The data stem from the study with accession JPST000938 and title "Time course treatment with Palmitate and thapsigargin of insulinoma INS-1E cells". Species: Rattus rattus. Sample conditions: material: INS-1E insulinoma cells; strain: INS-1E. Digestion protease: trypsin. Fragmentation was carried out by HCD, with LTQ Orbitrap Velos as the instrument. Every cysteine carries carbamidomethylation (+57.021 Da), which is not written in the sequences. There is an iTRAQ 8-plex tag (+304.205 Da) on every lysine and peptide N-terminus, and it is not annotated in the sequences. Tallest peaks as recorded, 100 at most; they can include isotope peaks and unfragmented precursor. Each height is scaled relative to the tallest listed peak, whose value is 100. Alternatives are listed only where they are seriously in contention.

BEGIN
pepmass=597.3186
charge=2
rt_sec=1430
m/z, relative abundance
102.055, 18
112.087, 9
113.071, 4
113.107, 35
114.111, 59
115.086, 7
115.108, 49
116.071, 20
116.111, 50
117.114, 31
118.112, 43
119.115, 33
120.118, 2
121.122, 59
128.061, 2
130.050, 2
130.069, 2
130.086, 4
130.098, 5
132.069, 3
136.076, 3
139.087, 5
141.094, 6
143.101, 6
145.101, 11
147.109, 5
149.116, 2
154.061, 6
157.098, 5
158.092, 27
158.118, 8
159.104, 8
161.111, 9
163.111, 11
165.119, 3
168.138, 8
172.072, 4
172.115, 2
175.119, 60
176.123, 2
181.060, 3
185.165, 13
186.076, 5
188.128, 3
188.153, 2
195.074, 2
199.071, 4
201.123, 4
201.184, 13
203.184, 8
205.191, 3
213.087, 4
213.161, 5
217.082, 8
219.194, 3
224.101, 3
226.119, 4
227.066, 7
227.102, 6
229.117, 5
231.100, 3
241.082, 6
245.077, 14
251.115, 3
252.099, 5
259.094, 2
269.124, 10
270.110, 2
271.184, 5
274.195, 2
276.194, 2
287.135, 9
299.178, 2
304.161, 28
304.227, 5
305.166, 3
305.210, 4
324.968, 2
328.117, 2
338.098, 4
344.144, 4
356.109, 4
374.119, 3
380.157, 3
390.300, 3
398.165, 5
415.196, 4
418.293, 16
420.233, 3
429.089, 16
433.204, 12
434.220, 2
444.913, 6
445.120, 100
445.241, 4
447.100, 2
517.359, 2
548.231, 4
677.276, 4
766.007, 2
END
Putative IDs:
#1 LVEDEER - 0.99
Elemental formula: C43[13C]7H84N13[15N]O19 | Calculated mass: 1192.6242 Da | From protein: Cytoplasmic dynein 1 heavy chain 1 (Dync1h1, P38650) | Protein positions: 2835-2841 | Measured neutral mass: 1192.623 Da
What each peak is: 102.055 imm. E, 112.087 imm. R-NH3, 113.107 tag reporter, 114.111 tag reporter, 115.108 tag reporter, 116.111 tag reporter, 117.114 tag reporter, 118.112 tag reporter, 119.115 tag reporter, 120.118 tag reporter, 121.122 tag reporter, 158.092 y1-NH3, 175.119 y1, 176.123 y1 iso1, 287.135 y2-NH3, 304.161 y2, 305.166 y2 iso1, 305.210 tag ion, 344.144 int. VED, 356.109 int. EDE-H2O, 374.119 int. EDE, 380.157 y6-NH3^2, 390.300 a1, 415.196 y3-H2O, 418.293 b1, 433.204 y3, 548.231 y4, 677.276 y5